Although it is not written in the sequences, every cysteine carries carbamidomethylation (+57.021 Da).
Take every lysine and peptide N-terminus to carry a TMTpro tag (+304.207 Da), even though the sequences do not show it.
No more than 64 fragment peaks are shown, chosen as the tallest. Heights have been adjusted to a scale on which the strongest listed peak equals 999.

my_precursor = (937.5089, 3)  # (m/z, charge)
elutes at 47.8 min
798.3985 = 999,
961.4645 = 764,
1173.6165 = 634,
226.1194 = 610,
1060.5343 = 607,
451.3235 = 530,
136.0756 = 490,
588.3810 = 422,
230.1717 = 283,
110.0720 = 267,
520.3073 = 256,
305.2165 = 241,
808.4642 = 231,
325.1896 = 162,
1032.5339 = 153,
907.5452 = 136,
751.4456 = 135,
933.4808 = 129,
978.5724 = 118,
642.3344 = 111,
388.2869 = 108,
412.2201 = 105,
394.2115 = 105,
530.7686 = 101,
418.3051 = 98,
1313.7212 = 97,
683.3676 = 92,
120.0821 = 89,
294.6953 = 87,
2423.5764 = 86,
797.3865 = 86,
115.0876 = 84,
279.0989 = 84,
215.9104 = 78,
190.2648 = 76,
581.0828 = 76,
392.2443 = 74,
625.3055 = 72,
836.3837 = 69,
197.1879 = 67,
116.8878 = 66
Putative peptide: SQYDYVLPQVSFTAVGYHK - almost certain
Mods: only the fixed ones; Elemental formula: C119[13C]14H198N26[15N]4O36; Theoretical neutral mass: 2809.4936 Da; Explained intensity: 81%; Bond coverage: 14 of 18; Observed mass: 2809.505 Da; Order taken from the database: P8-V10, S11-T13
Annotation: y1 451.32, y2 588.38, y2^2+ 294.70, y3 751.45, y4 808.46, y5 907.55, y6 978.57, y9 1313.72, b1 392.24, b2 520.31, b3 683.37, b4 798.40, b5 961.46, b6 1060.53, b7 1173.62, a6 1032.53, internal PQ 226.12, internal YD 279.10, internal PQV 325.19, internal PQVS 412.22, immonium H 110.07, immonium F 120.08, immonium Y 136.08, whole tag 305.22

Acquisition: Biological source: Mus musculus. Experimental condition: material: medial prefrontal cortex. Digestion protease: trypsin. For these measurements the instrument was Orbitrap Fusion Lumos.